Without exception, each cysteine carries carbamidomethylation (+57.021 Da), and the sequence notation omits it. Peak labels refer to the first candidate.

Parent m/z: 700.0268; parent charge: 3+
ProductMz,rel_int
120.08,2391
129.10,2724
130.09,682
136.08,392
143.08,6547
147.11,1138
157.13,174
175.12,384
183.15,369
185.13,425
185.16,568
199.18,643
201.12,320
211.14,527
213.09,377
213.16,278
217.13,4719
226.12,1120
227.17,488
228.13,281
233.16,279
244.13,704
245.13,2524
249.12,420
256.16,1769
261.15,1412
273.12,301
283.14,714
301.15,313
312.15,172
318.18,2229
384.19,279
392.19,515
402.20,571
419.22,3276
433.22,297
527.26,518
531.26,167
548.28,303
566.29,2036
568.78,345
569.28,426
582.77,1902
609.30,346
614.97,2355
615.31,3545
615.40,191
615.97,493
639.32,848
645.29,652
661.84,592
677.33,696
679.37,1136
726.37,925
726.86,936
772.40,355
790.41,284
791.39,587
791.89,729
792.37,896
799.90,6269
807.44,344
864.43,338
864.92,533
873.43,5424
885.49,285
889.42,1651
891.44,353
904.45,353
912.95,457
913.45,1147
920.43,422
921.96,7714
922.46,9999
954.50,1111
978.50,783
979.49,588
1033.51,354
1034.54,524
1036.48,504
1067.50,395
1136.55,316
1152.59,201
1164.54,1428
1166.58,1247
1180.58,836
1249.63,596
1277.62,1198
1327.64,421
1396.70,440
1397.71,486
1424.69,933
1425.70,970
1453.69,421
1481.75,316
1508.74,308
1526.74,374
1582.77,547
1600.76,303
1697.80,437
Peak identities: 147.11 (y1 +K); 261.15 (y2 +N); 318.18 (y3 +G); 419.22 (y4 +T); 566.29 (y5 +F); 679.37 (y6 +L); 807.44 (y7 +Q); 954.50 (y8 +F); 1166.58 (y10 +PD); 661.84 (y11^2 +R); 726.37 (y12^2 +E); 799.90 (y13^2 +F); 873.43 (y14^2 +F); 921.96 (y15^2 +P); 614.97 (y15^3); 978.50 (y16^2 +L); 143.08 (b1 +[Carbamyl]-V); 256.16 (b2 +L); 129.10 (y1-H2O); 130.09 (y1-NH3); 244.13 (y2-NH3); 301.15 (y3-NH3); 402.20 (y4-NH3); 548.28 (y5-H2O); 791.39 (y13-NH3^2); 864.43 (y14-H2O^2); 864.92 (y14-NH3^2); 912.95 (y15-H2O^2); 913.45 (y15-NH3^2); 183.15 (internal LP-CO); 211.14 (internal LP); 213.09 (internal PD); 217.13 (internal PF-CO); 245.13 (internal PF); 249.12 (internal FT); 273.12 (internal TGN); 392.19 (internal PFF); 433.22 (internal FER); 677.33 (internal PFFER); 120.08 (Imm-F); 615.31 (y15^3 13C); 726.86 (y12^2 13C); 791.89 (y13-NH3^2 13C); 922.46 (y15^2 13C)
Putative peptide: [Carbamyl]-VLPFFERPDFQLFTGNK
Probability: 99%
Elemental formula: C100H144N24O26; Theoretical neutral mass: 2097.0684 Da; Precursor mass error: -4.7 ppm; Share of listed intensity explained: 74%; Bond coverage: 15 of 16; Protein's organism: Homo sapiens; Measured neutral mass: 2097.059 Da; Residues the ladder does not order: P8-D9

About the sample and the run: The sample was prepared from Homo sapiens. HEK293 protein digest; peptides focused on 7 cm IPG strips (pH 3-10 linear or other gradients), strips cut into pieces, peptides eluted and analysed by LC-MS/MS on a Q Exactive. Experimental condition: run type: fraction series; strain: HEK293; material: cells; dose: 1 mg peptide; fraction: 02. The peptides result from digestion with trypsin. Frag. method: HCD.